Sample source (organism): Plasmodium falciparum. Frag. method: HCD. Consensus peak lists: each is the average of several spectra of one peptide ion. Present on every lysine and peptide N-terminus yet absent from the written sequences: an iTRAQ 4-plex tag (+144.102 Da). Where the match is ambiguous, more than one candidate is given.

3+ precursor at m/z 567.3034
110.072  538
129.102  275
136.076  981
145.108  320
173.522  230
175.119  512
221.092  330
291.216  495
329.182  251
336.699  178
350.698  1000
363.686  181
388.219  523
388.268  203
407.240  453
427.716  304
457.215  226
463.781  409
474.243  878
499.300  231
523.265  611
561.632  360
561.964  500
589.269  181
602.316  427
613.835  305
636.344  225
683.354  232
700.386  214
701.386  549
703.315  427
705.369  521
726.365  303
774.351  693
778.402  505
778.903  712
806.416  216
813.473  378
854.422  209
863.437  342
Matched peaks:
* 175.119 = y(1)
* 474.243 = y(4)
* 589.269 = y(5)
* 703.315 = y(6)
* 774.351 = y(7)
* 700.386 = b(5)
* 350.698 = b(5)(2+)
* 813.473 = b(6)
* 407.240 = b(6)(2+)
* 463.781 = b(7)(2+)
* 499.300 = b(8)(2+)
* 613.835 = b(10)(2+)
* 457.215 = y(4)-17
* 561.632 = p-17(3+)
* 145.108 = intact tag
* 561.964 = p-17(3+) 13C
ID: NGRVEIIANDQGNR (0.99)
Elemental formula: C66[13C]3H118N25[15N]O24; Calculated monoisotopic mass: 1698.8883 Da; Bonds covered: 7 of 13